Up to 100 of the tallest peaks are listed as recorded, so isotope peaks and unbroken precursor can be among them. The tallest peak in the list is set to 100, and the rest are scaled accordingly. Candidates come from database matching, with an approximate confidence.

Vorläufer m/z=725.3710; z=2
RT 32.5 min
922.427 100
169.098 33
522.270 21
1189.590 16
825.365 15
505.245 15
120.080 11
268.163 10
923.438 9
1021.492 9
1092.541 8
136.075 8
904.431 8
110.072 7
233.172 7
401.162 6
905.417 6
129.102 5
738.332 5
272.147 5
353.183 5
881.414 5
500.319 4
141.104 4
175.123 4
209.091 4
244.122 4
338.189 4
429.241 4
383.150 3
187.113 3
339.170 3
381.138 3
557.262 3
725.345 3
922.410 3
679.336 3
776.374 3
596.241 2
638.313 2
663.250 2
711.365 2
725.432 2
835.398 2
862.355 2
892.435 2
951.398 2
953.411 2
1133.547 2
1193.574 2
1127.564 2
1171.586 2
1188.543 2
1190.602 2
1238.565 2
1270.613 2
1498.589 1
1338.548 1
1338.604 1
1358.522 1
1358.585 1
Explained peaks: y8 922.43; int PA 169.10; y4 522.27; y11 1189.59; y7 825.37; y4-NH3 505.25; imm(F) 120.08; y8 13C 923.44; y9 1021.49; y10 1092.54; imm(Y) 136.08; y8-H2O 904.43; y8-NH3 905.42; y6 738.33; int PA-CO 141.10; y2 338.19; b4 429.24; y11-H2O 1171.59; y11 13C 1190.60
Top hit: LFPAVPSSEPSYR
Confidence: confident, 99%
Modified residues: none | Formula: C67H100N16O20 | Monoisotopic mass: 1448.7300 Da | Error: -1.7 ppm | Intensity explained: 69% | Species: Oryctolagus cuniculus

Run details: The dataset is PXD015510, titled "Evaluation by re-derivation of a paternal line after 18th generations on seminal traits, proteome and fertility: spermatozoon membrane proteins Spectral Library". Species: Oryctolagus cuniculus cuniculus. Sample details: strain: paternal line R; material: spermatozoa. enzyme=trypsin. Instrument of acquisition: TripleTOF 5600.